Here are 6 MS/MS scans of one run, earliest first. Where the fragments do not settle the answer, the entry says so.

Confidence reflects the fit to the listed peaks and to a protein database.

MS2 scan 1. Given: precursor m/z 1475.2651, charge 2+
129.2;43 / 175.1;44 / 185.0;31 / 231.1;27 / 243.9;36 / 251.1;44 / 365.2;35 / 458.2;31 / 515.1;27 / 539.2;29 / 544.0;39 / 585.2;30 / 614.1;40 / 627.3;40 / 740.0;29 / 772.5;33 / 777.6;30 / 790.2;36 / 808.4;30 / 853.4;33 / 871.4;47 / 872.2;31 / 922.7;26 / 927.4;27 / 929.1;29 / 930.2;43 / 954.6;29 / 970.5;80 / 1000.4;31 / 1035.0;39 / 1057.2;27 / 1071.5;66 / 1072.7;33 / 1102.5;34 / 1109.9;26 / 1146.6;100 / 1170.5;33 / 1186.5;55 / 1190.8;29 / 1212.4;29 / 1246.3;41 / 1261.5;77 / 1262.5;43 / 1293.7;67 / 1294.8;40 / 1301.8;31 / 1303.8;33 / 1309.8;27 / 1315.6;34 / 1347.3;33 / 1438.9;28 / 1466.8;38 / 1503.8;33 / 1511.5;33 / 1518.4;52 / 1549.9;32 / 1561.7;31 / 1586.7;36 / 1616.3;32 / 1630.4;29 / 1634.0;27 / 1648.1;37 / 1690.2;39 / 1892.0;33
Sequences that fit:
#1 SGLAEGEKVVSSGLFLIDSEANISGALER with an M+1 precursor (confidence 90%)
Bonds covered: 10 of 28; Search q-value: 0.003
Annotation:
129.2;43 [unknown] / 175.1;44 [y(1)] / 185.0;31 [unknown] / 231.1;27 [unknown] / 243.9;36 [unknown] / 251.1;44 [unknown] / 365.2;35 [unknown] / 458.2;31 [b(5)] / 515.1;27 [b(6)] / 539.2;29 [unknown] / 544.0;39 [unknown] / 585.2;30 [unknown] / 614.1;40 [unknown] / 627.3;40 [unknown] / 740.0;29 [unknown] / 772.5;33 [b(8)] / 777.6;30 [unknown] / 790.2;36 [unknown] / 808.4;30 [unknown] / 853.4;33 [b(9)-18] / 871.4;47 [b(9)] / 872.2;31 [b(9)+i] / 922.7;26 [unknown] / 927.4;27 [unknown] / 929.1;29 [unknown] / 930.2;43 [unknown] / 954.6;29 [unknown] / 970.5;80 [b(10)] / 1000.4;31 [unknown] / 1035.0;39 [unknown] / 1057.2;27 [unknown] / 1071.5;66 [unknown] / 1072.7;33 [unknown] / 1102.5;34 [b(22)(2+)] / 1109.9;26 [unknown] / 1146.6;100 [y(11)] / 1170.5;33 [unknown] / 1186.5;55 [unknown] / 1190.8;29 [unknown] / 1212.4;29 [unknown] / 1246.3;41 [y(24)(2+)] / 1261.5;77 [y(12)] / 1262.5;43 [y(12)+i] / 1293.7;67 [unknown] / 1294.8;40 [unknown] / 1301.8;31 [unknown] / 1303.8;33 [unknown] / 1309.8;27 [unknown] / 1315.6;34 [unknown] / 1347.3;33 [unknown] / 1438.9;28 [unknown] / 1466.8;38 [unknown] / 1503.8;33 [unknown] / 1511.5;33 [unknown] / 1518.4;52 [unknown] / 1549.9;32 [unknown] / 1561.7;31 [unknown] / 1586.7;36 [unknown] / 1616.3;32 [unknown] / 1630.4;29 [unknown] / 1634.0;27 [unknown] / 1648.1;37 [unknown] / 1690.2;39 [unknown] / 1892.0;33 [y(18)]

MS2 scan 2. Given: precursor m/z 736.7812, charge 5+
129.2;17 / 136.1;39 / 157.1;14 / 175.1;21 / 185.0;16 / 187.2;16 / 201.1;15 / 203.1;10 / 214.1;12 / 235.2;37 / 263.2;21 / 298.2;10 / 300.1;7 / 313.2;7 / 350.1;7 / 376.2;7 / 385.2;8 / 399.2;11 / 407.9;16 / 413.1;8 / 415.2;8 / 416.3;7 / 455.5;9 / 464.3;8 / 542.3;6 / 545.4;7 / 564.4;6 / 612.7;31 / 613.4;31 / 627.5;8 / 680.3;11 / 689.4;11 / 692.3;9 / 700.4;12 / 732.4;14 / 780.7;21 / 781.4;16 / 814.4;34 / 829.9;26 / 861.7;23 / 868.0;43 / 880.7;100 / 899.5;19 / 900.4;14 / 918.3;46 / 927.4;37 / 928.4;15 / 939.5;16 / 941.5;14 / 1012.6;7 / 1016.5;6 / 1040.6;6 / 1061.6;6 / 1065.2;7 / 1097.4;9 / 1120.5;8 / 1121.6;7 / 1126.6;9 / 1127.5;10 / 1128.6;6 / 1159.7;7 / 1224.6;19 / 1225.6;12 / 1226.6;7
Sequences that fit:
#1 VSRPSADTIIGELSGMAK(carb)DFLSHPGGIAHFEQLR (confidence 80%)
Annotation:
129.2;17 [unknown] / 136.1;39 [unknown] / 157.1;14 [y(1)-18] / 175.1;21 [y(1)] / 185.0;16 [unknown] / 187.2;16 [b(2)] / 201.1;15 [unknown] / 203.1;10 [unknown] / 214.1;12 [unknown] / 235.2;37 [unknown] / 263.2;21 [unknown] / 298.2;10 [unknown] / 300.1;7 [unknown] / 313.2;7 [unknown] / 350.1;7 [unknown] / 376.2;7 [unknown] / 385.2;8 [unknown] / 399.2;11 [y(3)-17] / 407.9;16 [b(8)(2+)] / 413.1;8 [unknown] / 415.2;8 [y(6)(2+)] / 416.3;7 [unknown] / 455.5;9 [unknown] / 464.3;8 [b(9)(2+)] / 542.3;6 [unknown] / 545.4;7 [y(4)] / 564.4;6 [y(10)(2+)] / 612.7;31 [y(11)(2+)] / 613.4;31 [unknown] / 627.5;8 [unknown] / 680.3;11 [unknown] / 689.4;11 [y(18)(3+)] / 692.3;9 [y(5)] / 700.4;12 [unknown] / 732.4;14 [unknown] / 780.7;21 [unknown] / 781.4;16 [y(14)(2+) or y(21)(3+)] / 814.4;34 [b(8)] / 829.9;26 [unknown] / 861.7;23 [unknown] / 868.0;43 [unknown] / 880.7;100 [y(24)(3+)] / 899.5;19 [a(9)] / 900.4;14 [unknown] / 918.3;46 [unknown] / 927.4;37 [b(9)] / 928.4;15 [b(9)+i] / 939.5;16 [unknown] / 941.5;14 [unknown] / 1012.6;7 [a(10)] / 1016.5;6 [unknown] / 1040.6;6 [b(10)] / 1061.6;6 [unknown] / 1065.2;7 [unknown] / 1097.4;9 [b(11)] / 1120.5;8 [unknown] / 1121.6;7 [unknown] / 1126.6;9 [unknown] / 1127.5;10 [y(10) or y(20)(2+)] / 1128.6;6 [unknown] / 1159.7;7 [unknown] / 1224.6;19 [y(11)] / 1225.6;12 [y(11)+i] / 1226.6;7 [unknown]

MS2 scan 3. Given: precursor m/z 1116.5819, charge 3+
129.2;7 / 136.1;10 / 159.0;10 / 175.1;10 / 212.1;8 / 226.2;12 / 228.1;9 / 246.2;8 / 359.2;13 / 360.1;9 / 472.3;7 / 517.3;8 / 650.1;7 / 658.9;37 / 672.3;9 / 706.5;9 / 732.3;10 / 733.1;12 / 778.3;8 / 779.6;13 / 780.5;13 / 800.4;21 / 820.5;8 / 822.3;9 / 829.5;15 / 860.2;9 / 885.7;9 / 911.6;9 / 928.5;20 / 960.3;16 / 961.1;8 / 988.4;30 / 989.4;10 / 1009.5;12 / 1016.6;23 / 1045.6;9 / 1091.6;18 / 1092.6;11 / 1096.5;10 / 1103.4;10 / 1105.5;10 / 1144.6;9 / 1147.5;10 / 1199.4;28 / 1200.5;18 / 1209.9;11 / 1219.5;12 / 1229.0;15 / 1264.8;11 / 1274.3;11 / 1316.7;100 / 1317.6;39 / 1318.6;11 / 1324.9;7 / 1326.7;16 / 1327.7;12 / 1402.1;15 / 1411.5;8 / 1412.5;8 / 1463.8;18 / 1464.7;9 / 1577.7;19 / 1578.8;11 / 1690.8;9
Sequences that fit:
#1 FLDEK(me3)GQQPNPDFVLNFPQYQGASILLAR (confidence 80%)
Annotation:
129.2;7 [unknown] / 136.1;10 [immonium Y] / 159.0;10 [unknown] / 175.1;10 [y(1)] / 212.1;8 [unknown] / 226.2;12 [unknown] / 228.1;9 [y(2)-18] / 246.2;8 [y(2)] / 359.2;13 [y(3)] / 360.1;9 [unknown] / 472.3;7 [y(4)] / 517.3;8 [unknown] / 650.1;7 [unknown] / 658.9;37 [y(12)(2+)] / 672.3;9 [y(6)] / 706.5;9 [b(12)(2+)] / 732.3;10 [b(6)] / 733.1;12 [unknown] / 778.3;8 [unknown] / 779.6;13 [unknown] / 780.5;13 [unknown] / 800.4;21 [y(8)] / 820.5;8 [b(14)-18(2+)] / 822.3;9 [unknown] / 829.5;15 [b(14)(2+)] / 860.2;9 [b(7)] / 885.7;9 [unknown] / 911.6;9 [unknown] / 928.5;20 [y(9)] / 960.3;16 [unknown] / 961.1;8 [unknown] / 988.4;30 [b(8)] / 989.4;10 [b(8)+i] / 1009.5;12 [unknown] / 1016.6;23 [b(17)(2+)] / 1045.6;9 [unknown] / 1091.6;18 [y(10)] / 1092.6;11 [y(10)+i] / 1096.5;10 [unknown] / 1103.4;10 [unknown] / 1105.5;10 [unknown] / 1144.6;9 [unknown] / 1147.5;10 [unknown] / 1199.4;28 [b(10)] / 1200.5;18 [b(10)+i] / 1209.9;11 [unknown] / 1219.5;12 [y(11)] / 1229.0;15 [unknown] / 1264.8;11 [unknown] / 1274.3;11 [unknown] / 1316.7;100 [y(12)] / 1317.6;39 [y(12)+i] / 1318.6;11 [unknown] / 1324.9;7 [unknown] / 1326.7;16 [unknown] / 1327.7;12 [unknown] / 1402.1;15 [unknown] / 1411.5;8 [b(12)] / 1412.5;8 [b(12)+i] / 1463.8;18 [y(13)] / 1464.7;9 [y(13)+i] / 1577.7;19 [y(14)] / 1578.8;11 [y(14)+i] / 1690.8;9 [y(15)]

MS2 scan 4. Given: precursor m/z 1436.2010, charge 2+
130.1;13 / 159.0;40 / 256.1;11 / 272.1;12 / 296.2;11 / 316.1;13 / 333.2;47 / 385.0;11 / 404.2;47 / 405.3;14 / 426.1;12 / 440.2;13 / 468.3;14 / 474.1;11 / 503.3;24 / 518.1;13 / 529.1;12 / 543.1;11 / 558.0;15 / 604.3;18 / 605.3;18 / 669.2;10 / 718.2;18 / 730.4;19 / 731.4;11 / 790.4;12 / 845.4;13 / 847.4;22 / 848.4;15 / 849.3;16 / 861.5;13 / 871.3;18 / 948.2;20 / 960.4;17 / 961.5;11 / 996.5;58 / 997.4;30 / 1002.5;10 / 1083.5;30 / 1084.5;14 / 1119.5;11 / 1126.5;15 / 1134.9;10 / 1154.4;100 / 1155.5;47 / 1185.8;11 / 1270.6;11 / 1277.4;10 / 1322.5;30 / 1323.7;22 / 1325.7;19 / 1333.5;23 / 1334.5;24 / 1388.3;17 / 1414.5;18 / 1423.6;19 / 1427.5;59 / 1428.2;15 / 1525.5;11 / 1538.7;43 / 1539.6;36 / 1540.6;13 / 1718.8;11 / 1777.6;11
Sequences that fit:
#1 (fo)-YVLTGRYDSAPATDGSGTALGWTVAWK (confidence 50%)
Annotation:
130.1;13 [y(1)-17] / 159.0;40 [immonium W] / 256.1;11 [unknown] / 272.1;12 [unknown] / 296.2;11 [unknown] / 316.1;13 [y(2)-17] / 333.2;47 [y(2)] / 385.0;11 [unknown] / 404.2;47 [y(3) or b(3)] / 405.3;14 [unknown] / 426.1;12 [unknown] / 440.2;13 [unknown] / 468.3;14 [unknown] / 474.1;11 [unknown] / 503.3;24 [y(4)] / 518.1;13 [unknown] / 529.1;12 [unknown] / 543.1;11 [unknown] / 558.0;15 [unknown] / 604.3;18 [y(5)] / 605.3;18 [unknown] / 669.2;10 [unknown] / 718.2;18 [b(6)] / 730.4;19 [unknown] / 731.4;11 [unknown] / 790.4;12 [y(6)] / 845.4;13 [unknown] / 847.4;22 [y(7)] / 848.4;15 [y(7)+i] / 849.3;16 [unknown] / 861.5;13 [unknown] / 871.3;18 [unknown] / 948.2;20 [unknown] / 960.4;17 [y(8)] / 961.5;11 [y(8)+i] / 996.5;58 [b(8)] / 997.4;30 [b(8)+i] / 1002.5;10 [unknown] / 1083.5;30 [b(9)] / 1084.5;14 [b(9)+i] / 1119.5;11 [unknown] / 1126.5;15 [a(10)] / 1134.9;10 [unknown] / 1154.4;100 [b(10)] / 1155.5;47 [b(10)+i] / 1185.8;11 [unknown] / 1270.6;11 [unknown] / 1277.4;10 [unknown] / 1322.5;30 [b(12)] / 1323.7;22 [b(12)+i] / 1325.7;19 [unknown] / 1333.5;23 [y(13)] / 1334.5;24 [y(13)+i] / 1388.3;17 [unknown] / 1414.5;18 [unknown] / 1423.6;19 [b(13)] / 1427.5;59 [precursor-18(2+)] / 1428.2;15 [unknown] / 1525.5;11 [unknown] / 1538.7;43 [b(14)] / 1539.6;36 [b(14)+i] / 1540.6;13 [unknown] / 1718.8;11 [unknown] / 1777.6;11 [unknown]

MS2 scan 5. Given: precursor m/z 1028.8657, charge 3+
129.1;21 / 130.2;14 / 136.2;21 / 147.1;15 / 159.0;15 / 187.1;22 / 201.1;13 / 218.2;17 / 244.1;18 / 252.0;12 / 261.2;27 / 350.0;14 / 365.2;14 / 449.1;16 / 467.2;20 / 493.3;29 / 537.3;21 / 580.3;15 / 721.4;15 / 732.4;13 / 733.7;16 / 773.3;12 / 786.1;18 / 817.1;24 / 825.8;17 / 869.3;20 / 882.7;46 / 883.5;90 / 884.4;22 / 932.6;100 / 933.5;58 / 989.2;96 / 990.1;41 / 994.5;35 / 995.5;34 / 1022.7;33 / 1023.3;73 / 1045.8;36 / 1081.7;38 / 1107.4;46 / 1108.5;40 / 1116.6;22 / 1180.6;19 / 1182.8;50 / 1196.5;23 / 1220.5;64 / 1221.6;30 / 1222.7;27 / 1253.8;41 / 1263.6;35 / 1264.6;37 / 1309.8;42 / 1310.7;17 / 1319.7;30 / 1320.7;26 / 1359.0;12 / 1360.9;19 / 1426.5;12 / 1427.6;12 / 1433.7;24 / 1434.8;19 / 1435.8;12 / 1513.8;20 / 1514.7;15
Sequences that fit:
#1 IFDRYLNLLDYSHNVLLASDVEQFAK with an M+1 precursor (confidence 75%)
#2 IFDRYLN(deam)LLDYSHNVLLASDVEQFAK (confidence 5%)
Annotation (first sequence):
129.1;21 [y(1)-18] / 130.2;14 [unknown] / 136.2;21 [immonium Y] / 147.1;15 [y(1)] / 159.0;15 [unknown] / 187.1;22 [unknown] / 201.1;13 [y(2)-17] / 218.2;17 [y(2)] / 244.1;18 [unknown] / 252.0;12 [unknown] / 261.2;27 [b(2)] / 350.0;14 [unknown] / 365.2;14 [y(3)] / 449.1;16 [unknown] / 467.2;20 [unknown] / 493.3;29 [y(4)] / 537.3;21 [unknown] / 580.3;15 [unknown] / 721.4;15 [y(6)] / 732.4;13 [unknown] / 733.7;16 [unknown] / 773.3;12 [unknown] / 786.1;18 [y(14)(2+)] / 817.1;24 [b(13)-18(2+)] / 825.8;17 [b(13)(2+)] / 869.3;20 [unknown] / 882.7;46 [b(14)(2+)] / 883.5;90 [unknown] / 884.4;22 [unknown] / 932.6;100 [b(15)(2+)] / 933.5;58 [unknown] / 989.2;96 [b(16)(2+)] / 990.1;41 [unknown] / 994.5;35 [y(9)] / 995.5;34 [unknown] / 1022.7;33 [precursor-18(3+)] / 1023.3;73 [unknown] / 1045.8;36 [b(17)(2+)] / 1081.7;38 [y(19)(2+)] / 1107.4;46 [y(10)] / 1108.5;40 [y(10)+i] / 1116.6;22 [unknown] / 1180.6;19 [unknown] / 1182.8;50 [unknown] / 1196.5;23 [unknown] / 1220.5;64 [y(11)] / 1221.6;30 [y(11)+i] / 1222.7;27 [unknown] / 1253.8;41 [unknown] / 1263.6;35 [b(10)] / 1264.6;37 [unknown] / 1309.8;42 [unknown] / 1310.7;17 [unknown] / 1319.7;30 [y(12)] / 1320.7;26 [y(12)+i] / 1359.0;12 [unknown] / 1360.9;19 [unknown] / 1426.5;12 [unknown] / 1427.6;12 [unknown] / 1433.7;24 [y(13) or b(24)(2+)] / 1434.8;19 [unknown] / 1435.8;12 [unknown] / 1513.8;20 [b(12)] / 1514.7;15 [b(12)+i]

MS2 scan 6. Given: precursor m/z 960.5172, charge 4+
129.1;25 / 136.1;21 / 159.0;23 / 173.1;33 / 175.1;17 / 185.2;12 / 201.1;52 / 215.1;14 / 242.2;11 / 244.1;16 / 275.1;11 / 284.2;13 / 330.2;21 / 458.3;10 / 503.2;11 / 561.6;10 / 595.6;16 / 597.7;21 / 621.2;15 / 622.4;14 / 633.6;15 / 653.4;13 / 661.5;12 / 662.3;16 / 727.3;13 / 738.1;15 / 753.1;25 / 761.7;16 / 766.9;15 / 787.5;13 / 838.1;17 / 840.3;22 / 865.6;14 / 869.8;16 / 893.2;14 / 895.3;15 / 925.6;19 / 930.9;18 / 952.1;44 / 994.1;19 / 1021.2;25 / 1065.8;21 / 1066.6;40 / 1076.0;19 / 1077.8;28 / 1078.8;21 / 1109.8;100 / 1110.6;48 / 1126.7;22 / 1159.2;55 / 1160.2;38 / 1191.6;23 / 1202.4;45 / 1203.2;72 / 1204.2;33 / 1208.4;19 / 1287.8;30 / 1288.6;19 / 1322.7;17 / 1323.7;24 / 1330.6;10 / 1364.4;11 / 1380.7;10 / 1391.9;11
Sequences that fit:
#1 SIEPLKVALQDAGLSVSDIDDVILVGGQTRM(ox)PMVQK (confidence 85%)
Bonds covered: 13 of 35
Annotation:
129.1;25 [y(1)-18] / 136.1;21 [unknown] / 159.0;23 [unknown] / 173.1;33 [a(2)] / 175.1;17 [unknown] / 185.2;12 [unknown] / 201.1;52 [b(2)] / 215.1;14 [unknown] / 242.2;11 [unknown] / 244.1;16 [unknown] / 275.1;11 [y(2)] / 284.2;13 [unknown] / 330.2;21 [b(3)] / 458.3;10 [unknown] / 503.2;11 [unknown] / 561.6;10 [unknown] / 595.6;16 [unknown] / 597.7;21 [b(11)(2+)] / 621.2;15 [unknown] / 622.4;14 [unknown] / 633.6;15 [b(12)(2+)] / 653.4;13 [unknown] / 661.5;12 [unknown] / 662.3;16 [unknown] / 727.3;13 [unknown] / 738.1;15 [unknown] / 753.1;25 [unknown] / 761.7;16 [unknown] / 766.9;15 [unknown] / 787.5;13 [y(14)(2+)] / 838.1;17 [unknown] / 840.3;22 [unknown] / 865.6;14 [unknown] / 869.8;16 [unknown] / 893.2;14 [unknown] / 895.3;15 [unknown] / 925.6;19 [unknown] / 930.9;18 [unknown] / 952.1;44 [y(17)(2+)] / 994.1;19 [unknown] / 1021.2;25 [unknown] / 1065.8;21 [unknown] / 1066.6;40 [unknown] / 1076.0;19 [unknown] / 1077.8;28 [unknown] / 1078.8;21 [unknown] / 1109.8;100 [y(20)(2+)] / 1110.6;48 [unknown] / 1126.7;22 [unknown] / 1159.2;55 [y(21)(2+)] / 1160.2;38 [unknown] / 1191.6;23 [y(10)] / 1202.4;45 [y(22)(2+)] / 1203.2;72 [unknown] / 1204.2;33 [unknown] / 1208.4;19 [unknown] / 1287.8;30 [y(24)(2+)] / 1288.6;19 [unknown] / 1322.7;17 [b(13)] / 1323.7;24 [y(25)(2+)] / 1330.6;10 [y(12)-17] / 1364.4;11 [unknown] / 1380.7;10 [y(26)(2+)] / 1391.9;11 [unknown]

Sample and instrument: The proteins had been digested by trypsin. Instrument and fragmentation method: Orbitrap Fusion, HCD. Fragments were measured at unit resolution, so match them within 0.5 m/z.